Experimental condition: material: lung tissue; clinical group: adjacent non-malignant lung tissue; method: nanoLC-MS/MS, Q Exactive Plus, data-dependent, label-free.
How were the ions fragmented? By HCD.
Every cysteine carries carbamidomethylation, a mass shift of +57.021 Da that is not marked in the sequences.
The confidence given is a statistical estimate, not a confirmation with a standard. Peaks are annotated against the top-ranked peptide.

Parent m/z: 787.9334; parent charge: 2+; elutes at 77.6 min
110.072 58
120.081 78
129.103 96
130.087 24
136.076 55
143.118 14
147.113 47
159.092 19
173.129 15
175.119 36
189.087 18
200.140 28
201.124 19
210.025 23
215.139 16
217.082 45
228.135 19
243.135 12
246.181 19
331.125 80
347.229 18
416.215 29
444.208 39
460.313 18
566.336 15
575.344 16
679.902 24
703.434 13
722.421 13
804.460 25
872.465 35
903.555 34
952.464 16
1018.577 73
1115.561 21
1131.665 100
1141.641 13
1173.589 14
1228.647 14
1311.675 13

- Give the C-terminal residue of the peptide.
  Lysine, K.

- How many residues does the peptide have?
  14 residues.

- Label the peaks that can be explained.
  {"y1": 147.113, "y2": 246.181, "y3": 347.229, "y4": 460.313, "y5": 575.344, "y6": 703.434, "y8": 903.555, "y9": 1018.577, "y10": 1131.665, "y10++": 566.336, "y12++": 679.902, "b2": 217.082, "b3": 331.125, "b4": 444.208, "b10": 1115.561, "b11": 1228.647, "y1-H2O": 129.103, "y1-NH3": 130.087, "b12-H2O": 1311.675, "a2": 189.087, "a4": 416.215, "internal SL-CO": 173.129, "internal NI-CO": 200.140, "internal SL": 201.124, "internal IT": 215.139, "internal NI": 228.135}

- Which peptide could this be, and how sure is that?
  {"SENILN[Deamidated]SLKDITVK": "firm, 99%"}

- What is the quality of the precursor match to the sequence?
  Expected m/z 787.9354; deviation -2.6 ppm.

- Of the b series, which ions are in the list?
  b2, b3, b4, b10 and b11.